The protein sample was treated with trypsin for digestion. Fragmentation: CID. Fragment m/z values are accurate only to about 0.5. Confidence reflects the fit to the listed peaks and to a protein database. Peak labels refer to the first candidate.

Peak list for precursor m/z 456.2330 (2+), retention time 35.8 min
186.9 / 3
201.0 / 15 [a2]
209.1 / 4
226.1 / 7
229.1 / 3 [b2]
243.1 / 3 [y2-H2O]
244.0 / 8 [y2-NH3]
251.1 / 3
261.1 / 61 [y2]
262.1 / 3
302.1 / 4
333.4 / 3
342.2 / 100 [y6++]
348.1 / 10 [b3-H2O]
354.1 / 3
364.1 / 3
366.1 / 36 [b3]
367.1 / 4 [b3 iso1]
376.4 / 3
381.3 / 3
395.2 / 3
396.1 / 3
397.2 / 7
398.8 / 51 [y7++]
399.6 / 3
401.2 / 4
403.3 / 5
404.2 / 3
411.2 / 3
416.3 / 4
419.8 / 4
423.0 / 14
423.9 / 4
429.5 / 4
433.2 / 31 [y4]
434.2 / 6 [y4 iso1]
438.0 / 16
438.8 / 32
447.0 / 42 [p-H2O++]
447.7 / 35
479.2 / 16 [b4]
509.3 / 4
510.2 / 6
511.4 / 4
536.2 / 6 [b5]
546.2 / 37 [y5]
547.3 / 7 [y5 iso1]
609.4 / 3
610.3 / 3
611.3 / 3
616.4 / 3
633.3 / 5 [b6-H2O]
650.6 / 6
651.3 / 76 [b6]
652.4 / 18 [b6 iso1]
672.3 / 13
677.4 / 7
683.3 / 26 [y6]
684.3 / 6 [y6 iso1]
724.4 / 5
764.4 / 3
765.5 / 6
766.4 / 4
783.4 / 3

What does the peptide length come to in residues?
Residue count: 8.

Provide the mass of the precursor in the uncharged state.
The neutral mass is 910.451 Da, from (m/z − 1.00728) × 2.

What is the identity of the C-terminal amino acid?
It is lysine (K).

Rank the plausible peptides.
DIHLGDNK, 99%

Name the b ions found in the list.
b2, b3, b4, b5 and b6.

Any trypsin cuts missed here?
Zero missed sites.